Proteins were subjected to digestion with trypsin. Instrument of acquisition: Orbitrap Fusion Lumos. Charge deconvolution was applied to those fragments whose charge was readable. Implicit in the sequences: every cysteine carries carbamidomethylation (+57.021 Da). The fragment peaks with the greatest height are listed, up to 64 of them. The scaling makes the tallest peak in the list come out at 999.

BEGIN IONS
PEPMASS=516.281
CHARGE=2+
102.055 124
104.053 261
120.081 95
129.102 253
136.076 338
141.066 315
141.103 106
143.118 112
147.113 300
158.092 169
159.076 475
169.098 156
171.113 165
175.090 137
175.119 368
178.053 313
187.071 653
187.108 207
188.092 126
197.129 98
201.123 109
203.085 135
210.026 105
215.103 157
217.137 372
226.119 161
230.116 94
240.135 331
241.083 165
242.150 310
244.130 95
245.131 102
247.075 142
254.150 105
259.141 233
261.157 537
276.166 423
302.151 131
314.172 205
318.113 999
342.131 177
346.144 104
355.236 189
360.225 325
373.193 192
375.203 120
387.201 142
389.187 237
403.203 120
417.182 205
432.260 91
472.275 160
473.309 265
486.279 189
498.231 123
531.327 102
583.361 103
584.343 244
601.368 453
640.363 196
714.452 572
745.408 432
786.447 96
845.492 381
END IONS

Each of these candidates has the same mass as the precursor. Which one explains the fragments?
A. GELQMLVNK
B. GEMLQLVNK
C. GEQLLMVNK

B, peptide GEMLQLVNK. Counting the matched b and y ions gives 6 for A, 9 for B and 5 for C.

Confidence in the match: high, 99%
Interpreted peaks: {"y1": 147.113, "y2": 261.157, "y3": 360.225, "y4": 473.309, "y5": 601.368, "y6": 714.452, "y7": 845.492, "b2": 187.071, "b3": 318.113, "y1-H2O": 129.102, "y2-NH3": 244.130, "y5-NH3": 584.343, "a2": 159.076, "int. LQL": 355.236, "int. MLQ": 373.193, "int. MLQL": 486.279, "E immonium": 102.055, "M immonium": 104.053}